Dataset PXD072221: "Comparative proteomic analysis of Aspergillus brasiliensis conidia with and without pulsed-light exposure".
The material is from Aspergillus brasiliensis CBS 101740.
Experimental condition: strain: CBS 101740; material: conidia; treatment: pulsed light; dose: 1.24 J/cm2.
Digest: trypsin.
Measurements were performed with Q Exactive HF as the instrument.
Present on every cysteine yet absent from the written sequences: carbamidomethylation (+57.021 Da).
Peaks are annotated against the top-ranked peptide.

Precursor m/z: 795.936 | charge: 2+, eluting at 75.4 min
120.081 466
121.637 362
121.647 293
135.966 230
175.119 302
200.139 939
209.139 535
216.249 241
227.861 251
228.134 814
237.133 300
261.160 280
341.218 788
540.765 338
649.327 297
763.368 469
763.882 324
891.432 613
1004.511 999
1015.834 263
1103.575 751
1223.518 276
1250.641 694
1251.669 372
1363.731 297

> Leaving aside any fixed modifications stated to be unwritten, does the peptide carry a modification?
None to report.

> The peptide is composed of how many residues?
Number of residues: 13.

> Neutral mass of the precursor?
It comes to 1589.857 Da, via (m/z − 1.00728) × 2.

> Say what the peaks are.
175.12,y1 +R
649.33,y5
891.43,y7 +NQ
1004.51,y8 +I
1103.58,y9 +V
1250.64,y10 +F
1363.73,y11 +L
228.13,b2 +NI
341.22,b3 +L
200.14,a2
261.16,int(LF)
120.08,imm(F)

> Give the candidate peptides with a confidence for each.
NILFVINQPDVYR
Chance of being right: 0.98
Lower-ranked matches: none

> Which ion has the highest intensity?
mz=1004.511; ion=y8; description=the last 8 residues (INQPDVYR), charge 1+

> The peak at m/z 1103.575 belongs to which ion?
m/z 1103.575 is due to y9, that is, the last 9 residues (VINQPDVYR), charge 1+.

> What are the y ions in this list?
y1, y5, y7, y8, y9, y10 and y11.

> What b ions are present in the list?
b2 and b3.